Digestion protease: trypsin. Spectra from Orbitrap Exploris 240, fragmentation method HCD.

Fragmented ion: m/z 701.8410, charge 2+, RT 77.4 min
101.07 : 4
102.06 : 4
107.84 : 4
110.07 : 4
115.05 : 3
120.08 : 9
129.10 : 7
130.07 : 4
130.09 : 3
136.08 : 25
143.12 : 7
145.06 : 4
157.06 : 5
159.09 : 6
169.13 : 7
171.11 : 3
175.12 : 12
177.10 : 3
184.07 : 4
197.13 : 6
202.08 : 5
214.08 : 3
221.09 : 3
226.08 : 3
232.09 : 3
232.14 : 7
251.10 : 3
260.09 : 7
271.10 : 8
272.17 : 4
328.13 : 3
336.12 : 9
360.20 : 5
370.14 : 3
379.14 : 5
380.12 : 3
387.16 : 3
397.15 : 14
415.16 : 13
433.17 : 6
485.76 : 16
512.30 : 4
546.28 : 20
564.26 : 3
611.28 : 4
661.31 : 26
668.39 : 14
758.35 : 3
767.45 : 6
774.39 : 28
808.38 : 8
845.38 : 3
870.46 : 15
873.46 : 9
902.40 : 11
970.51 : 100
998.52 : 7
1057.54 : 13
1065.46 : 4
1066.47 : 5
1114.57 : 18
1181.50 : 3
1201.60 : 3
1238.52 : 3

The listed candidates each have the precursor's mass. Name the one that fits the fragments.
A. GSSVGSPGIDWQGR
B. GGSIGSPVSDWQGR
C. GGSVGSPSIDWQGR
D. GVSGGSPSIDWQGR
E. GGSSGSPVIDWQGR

Final answer: E, GGSSGSPVIDWQGR. The b and y ions that match come to 8 for A, 8 for B, 9 for C, 6 for D and 15 for E.

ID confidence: confident, 99%
Interpreted peaks: 970.51 y8 | 774.39 y6 | 661.31 y5 | 546.28 y4 | 1114.57 y10 | 485.76 y8++ | 415.16 b6-H2O | 1057.54 y9 | 175.12 y1 | 873.46 y7 | 271.10 b4-H2O | 232.14 y2 | 169.13 int PV-CO | 197.13 int PV | 159.09 W immonium | 433.17 b6 | 360.20 y3 | 202.08 b3 | 184.07 b3-H2O | 101.07 Q immonium | 145.06 int GS | 611.28 b8-H2O | 328.13 b5-H2O | 214.08 int GSS-H2O | 115.05 b2 | 232.09 int GSS | 1201.60 y11